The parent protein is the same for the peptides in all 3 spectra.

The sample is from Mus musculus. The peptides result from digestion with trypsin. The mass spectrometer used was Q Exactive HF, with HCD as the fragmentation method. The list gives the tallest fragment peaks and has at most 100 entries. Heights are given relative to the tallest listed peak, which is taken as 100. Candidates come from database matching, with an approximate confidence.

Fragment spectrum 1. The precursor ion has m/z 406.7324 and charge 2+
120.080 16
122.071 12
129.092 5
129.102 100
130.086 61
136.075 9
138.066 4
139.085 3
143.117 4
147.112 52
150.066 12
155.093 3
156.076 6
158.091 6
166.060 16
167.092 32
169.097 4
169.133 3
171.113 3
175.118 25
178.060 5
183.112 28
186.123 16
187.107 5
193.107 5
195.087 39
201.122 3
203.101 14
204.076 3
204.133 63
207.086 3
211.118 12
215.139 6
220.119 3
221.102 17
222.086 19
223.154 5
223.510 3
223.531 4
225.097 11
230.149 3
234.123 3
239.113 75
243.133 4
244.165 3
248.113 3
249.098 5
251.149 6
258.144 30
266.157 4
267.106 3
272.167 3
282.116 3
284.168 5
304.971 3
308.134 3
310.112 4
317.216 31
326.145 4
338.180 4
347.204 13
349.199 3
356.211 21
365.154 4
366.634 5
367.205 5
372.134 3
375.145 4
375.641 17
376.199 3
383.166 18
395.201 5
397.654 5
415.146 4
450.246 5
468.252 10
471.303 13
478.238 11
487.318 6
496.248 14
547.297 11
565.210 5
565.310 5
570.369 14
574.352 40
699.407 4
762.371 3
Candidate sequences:
* THSGILGK 99%
Marked peaks:
129.102  y1-H2O
130.086  y1-NH3
143.117  internal-GI-CO
147.112  y1
171.113  internal-GI
186.123  y2-H2O
187.107  y2-NH3
204.133  y2
207.086  internal-HS-H2O
211.118  a2
221.102  b2-H2O
225.097  internal-HS
239.113  b2
244.165  y5++
258.144  internal-SGI
308.134  b3-H2O
317.216  y3
326.145  b3
347.204  y7-H2O++
356.211  y7++
365.154  b4-H2O
383.166  b4
395.201  internal-HSGI
468.252  a5
478.238  b5-H2O
487.318  y5
496.248  b5
574.352  y6

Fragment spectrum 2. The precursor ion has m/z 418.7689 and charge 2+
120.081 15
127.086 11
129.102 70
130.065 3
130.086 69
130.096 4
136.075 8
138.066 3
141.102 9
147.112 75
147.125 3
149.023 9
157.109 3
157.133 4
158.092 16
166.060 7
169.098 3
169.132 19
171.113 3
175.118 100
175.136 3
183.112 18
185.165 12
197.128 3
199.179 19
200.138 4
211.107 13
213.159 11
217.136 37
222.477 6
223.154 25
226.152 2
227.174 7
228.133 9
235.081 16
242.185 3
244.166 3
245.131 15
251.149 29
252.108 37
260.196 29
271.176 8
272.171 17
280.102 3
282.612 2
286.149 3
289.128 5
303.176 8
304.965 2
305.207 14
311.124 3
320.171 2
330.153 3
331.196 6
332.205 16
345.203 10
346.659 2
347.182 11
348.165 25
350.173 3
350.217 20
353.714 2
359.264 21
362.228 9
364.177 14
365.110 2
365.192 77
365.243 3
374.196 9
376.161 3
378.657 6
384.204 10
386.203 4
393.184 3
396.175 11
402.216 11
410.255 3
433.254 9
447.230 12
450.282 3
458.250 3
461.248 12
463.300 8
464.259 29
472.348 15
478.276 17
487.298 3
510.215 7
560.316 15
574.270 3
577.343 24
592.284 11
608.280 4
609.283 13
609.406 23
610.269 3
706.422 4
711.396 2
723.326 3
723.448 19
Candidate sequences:
* INHIVLK 99%
Marked peaks:
129.102  y1-H2O
130.086  y1-NH3
147.112  y1
200.138  a2
211.107  b2-NH3
228.133  b2
242.185  y2-H2O
260.196  y2
305.207  y5++
347.182  b3-H2O
348.165  b3-NH3
350.217  internal-HIV
353.714  y6-NH3++
359.264  y3
362.228  y6++
365.192  b3
410.255  precursor-NH3++
450.282  a4
461.248  b4-NH3
463.300  internal-HIVL
464.259  internal-NHIV
472.348  y4
478.276  b4
560.316  b5-NH3
577.343  b5
609.406  y5
706.422  y6-NH3
723.448  y6

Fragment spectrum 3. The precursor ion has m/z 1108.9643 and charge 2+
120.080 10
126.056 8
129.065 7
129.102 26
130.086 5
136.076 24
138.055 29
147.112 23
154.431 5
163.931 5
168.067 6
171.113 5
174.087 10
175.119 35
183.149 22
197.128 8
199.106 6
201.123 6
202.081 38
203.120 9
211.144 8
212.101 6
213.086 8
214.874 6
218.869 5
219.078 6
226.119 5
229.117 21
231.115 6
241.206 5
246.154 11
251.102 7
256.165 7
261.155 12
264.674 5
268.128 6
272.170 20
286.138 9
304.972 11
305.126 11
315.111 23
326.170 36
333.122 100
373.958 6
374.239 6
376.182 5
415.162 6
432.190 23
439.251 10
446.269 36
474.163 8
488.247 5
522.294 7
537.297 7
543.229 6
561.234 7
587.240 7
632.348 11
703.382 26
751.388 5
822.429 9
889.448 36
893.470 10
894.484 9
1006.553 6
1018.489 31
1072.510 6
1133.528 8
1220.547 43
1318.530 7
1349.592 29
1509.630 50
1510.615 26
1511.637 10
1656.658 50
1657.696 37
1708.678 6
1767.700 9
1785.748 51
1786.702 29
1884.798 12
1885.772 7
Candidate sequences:
* NSMVEFC[Carbamidomethyl]ESDEGEAWSLAR 99%
Marked peaks:
120.080  immonium F
174.087  a2
175.119  y1
201.123  internal-SL
202.081  b2
203.120  internal-MV-CO
219.078  internal-SM
229.117  internal-VE
231.115  internal-MV
246.154  y2
305.126  a3
315.111  b3-H2O
333.122  b3
415.162  b4-NH3
432.190  b4
446.269  y4
543.229  b5-H2O
561.234  b5
632.348  y5
703.382  y6
889.448  y8
1018.489  y9
1133.528  y10
1220.547  y11
1349.592  y12
1509.630  y13
1767.700  y15-H2O
1785.748  y15
1884.798  y16

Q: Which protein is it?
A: E3 ubiquitin-protein ligase MYCBP2 (Mycbp2, Q7TPH6).